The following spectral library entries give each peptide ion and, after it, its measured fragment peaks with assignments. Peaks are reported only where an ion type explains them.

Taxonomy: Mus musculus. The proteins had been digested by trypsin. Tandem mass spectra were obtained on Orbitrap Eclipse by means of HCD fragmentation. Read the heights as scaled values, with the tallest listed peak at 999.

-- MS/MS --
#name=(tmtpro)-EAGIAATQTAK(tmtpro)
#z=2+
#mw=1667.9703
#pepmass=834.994
| m/z | INTENSITY | ion |
| :--- | :--- | :--- |
| 305.215 | 539 | tag ion |
| 434.257 | 910 | b1 |
| 451.321 | 959 | y1 |
| 505.295 | 519 | b2 |
| 522.357 | 510 | y2 |
| 562.316 | 626 | b3 |
| 623.405 | 575 | y3 |
| 647.405 | 506 | a4 |
| 675.400 | 963 | b4 |
| 746.437 | 999 | b5 |
| 751.464 | 388 | y4 |
| 817.474 | 815 | b6 |
| 852.511 | 548 | y5 |
| 918.521 | 399 | b7 |
| 923.549 | 527 | y6 |
| 994.585 | 731 | y7 |
| 1046.579 | 223 | b8 |
| 1147.629 | 352 | b9 |
| 1164.690 | 266 | y9 |
| 1218.663 | 315 | b10 |
| 1235.726 | 402 | y10 |
Estimated confidence: 0.99